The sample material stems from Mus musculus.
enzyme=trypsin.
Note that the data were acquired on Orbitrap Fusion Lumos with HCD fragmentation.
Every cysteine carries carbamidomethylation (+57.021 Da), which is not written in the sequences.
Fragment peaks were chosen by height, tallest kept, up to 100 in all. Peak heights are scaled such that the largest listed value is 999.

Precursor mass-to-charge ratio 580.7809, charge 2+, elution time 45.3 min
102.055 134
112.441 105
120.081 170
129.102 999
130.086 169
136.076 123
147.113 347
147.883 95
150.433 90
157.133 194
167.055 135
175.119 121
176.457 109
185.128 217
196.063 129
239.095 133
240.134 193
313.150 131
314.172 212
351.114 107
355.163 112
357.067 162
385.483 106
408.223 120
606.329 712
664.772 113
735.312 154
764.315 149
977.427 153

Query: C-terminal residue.
That is lysine (K).

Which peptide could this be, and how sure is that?
[-17.0265]-QKDAEPTNFK
P(correct): 99%

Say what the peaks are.
129.102: y1-18; 606.329: y5; 147.113: y1; 240.134: b2; 120.081: immonium F; 130.086: y1-17; 102.055: immonium E; 313.150: int. PTN; 408.223: y3; 355.163: b3

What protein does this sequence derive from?
Condensin complex subunit 2 (Ncaph, Q8C156), residues 138 to 147.

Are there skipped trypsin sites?
1 missed: after K2.